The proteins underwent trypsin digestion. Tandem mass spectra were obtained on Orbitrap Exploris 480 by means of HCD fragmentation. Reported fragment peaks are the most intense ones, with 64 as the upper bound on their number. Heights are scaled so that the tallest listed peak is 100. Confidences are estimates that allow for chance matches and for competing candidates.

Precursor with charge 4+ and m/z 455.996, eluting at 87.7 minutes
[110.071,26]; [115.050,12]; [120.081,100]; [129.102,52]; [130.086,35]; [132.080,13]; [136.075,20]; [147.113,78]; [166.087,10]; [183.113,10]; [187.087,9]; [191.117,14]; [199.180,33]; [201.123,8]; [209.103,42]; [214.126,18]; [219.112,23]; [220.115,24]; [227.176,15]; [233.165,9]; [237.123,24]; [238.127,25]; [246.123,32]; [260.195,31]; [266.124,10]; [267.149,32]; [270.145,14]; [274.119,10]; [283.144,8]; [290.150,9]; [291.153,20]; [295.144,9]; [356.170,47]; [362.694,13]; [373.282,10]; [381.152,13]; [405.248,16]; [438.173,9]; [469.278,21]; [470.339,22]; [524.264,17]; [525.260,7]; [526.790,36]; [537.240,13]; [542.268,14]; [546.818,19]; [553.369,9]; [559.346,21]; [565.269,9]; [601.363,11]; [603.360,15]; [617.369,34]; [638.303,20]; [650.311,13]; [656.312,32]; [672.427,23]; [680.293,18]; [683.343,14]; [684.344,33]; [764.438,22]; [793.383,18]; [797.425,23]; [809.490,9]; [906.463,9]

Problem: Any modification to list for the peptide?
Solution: No, none.

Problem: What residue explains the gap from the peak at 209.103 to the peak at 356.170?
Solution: The separation is 147.067, consistent with phenylalanine (F) at residue mass 147.068.

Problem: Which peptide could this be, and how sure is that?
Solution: {"AHFVSNIDGAHIADILK": "99%"}

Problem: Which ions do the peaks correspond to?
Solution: 110.071 immonium H, 120.081 immonium F, 129.102 y(1)-H2O, 130.086 y(1)-NH3, 147.113 y(1), 199.180 int. IL-CO, 209.103 b(2), 227.176 int. IL, 260.195 y(2), 266.124 int. GAH, 356.170 b(3), 373.282 y(3), 381.152 int. DGAH, 405.248 y(7)(2+), 469.278 y(9)(2+), 524.264 b(5)-H2O, 526.790 y(10)(2+), 542.268 b(5), 559.346 y(5), 638.303 b(6)-H2O, 656.312 b(6), 672.427 y(6), 809.490 y(7)

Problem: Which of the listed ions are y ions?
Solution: y1, y2, y3, y5, y6, y7, y9 and y10.

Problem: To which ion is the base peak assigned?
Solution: m/z 120.081 is immonium F: the immonium ion of phenylalanine.